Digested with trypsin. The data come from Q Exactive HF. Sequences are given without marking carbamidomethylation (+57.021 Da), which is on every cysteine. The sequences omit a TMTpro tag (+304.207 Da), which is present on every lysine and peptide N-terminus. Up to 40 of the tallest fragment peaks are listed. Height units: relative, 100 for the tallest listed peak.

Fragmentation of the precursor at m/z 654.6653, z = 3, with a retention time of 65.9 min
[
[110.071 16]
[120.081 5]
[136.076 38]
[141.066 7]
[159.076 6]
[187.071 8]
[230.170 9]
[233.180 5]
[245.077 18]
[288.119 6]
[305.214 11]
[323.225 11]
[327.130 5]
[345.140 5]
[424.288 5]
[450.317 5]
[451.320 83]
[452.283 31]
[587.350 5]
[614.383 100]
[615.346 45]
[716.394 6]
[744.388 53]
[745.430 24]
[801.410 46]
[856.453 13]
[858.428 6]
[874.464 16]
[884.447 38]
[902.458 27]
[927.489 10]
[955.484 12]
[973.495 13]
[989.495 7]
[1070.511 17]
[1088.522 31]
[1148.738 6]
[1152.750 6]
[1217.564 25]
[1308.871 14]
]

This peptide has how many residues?
11 residues long.

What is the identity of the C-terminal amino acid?
Lysine (K).

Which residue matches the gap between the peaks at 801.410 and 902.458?
Gap 101.048: threonine (T), residue mass 101.048.

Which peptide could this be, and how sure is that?
  FYEGTADEMYK (very strong)

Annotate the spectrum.
614.38 [y2], 451.32 [y1], 744.39 [b3], 801.41 [b4], 615.35 [b2], 884.45 [b5-H2O], 136.08 [imm(Y)], 1088.52 [b7], 452.28 [b1], 902.46 [b5], 1217.56 [b8], 745.43 [y3], 245.08 [internal DE], 1070.51 [b7-H2O], 874.46 [y4], 856.45 [y4-H2O], 973.50 [b6], 955.48 [b6-H2O], 305.21 [tag ion], 187.07 [internal EG], 989.50 [y5], 141.07 [internal GT-H2O], 159.08 [internal GT], 288.12 [internal EGT], 716.39 [a3], 345.14 [internal GTAD], 587.35 [a2], 120.08 [imm(F)], 424.29 [a1]

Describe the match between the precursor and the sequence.
Error in ppm: +0.2 (calculated m/z 654.6652).

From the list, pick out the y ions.
y1, y2, y3, y4 and y5.